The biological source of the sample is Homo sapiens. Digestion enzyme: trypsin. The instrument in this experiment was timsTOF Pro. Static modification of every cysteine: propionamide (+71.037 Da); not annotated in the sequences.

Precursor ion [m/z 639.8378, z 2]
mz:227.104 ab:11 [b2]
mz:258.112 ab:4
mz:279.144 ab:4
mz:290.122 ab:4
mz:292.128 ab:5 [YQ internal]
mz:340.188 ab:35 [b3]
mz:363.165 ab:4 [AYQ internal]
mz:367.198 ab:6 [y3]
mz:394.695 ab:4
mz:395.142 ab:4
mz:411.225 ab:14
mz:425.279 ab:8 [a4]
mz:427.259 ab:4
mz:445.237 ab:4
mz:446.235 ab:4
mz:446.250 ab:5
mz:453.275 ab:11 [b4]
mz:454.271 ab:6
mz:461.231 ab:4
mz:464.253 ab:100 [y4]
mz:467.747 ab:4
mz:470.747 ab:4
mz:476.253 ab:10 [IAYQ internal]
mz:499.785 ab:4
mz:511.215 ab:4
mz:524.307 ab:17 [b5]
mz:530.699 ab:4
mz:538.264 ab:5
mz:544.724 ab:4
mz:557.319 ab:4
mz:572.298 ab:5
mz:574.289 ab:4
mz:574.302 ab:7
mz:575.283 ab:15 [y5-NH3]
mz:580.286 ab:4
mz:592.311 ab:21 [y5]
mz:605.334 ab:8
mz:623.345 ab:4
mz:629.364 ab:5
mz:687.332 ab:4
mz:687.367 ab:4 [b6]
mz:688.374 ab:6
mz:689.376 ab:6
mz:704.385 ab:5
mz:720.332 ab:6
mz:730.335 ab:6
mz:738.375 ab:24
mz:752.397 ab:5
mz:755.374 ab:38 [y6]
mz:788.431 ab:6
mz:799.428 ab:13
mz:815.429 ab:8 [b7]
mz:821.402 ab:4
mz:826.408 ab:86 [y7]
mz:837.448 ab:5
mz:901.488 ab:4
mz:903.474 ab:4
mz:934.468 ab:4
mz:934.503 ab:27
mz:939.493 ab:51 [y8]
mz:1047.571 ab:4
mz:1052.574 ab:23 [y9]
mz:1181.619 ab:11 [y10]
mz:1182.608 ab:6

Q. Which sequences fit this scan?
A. PEIIAYQPYGK
Match confidence: high

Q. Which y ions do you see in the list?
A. y3, y4, y5, y6, y7, y8, y9 and y10.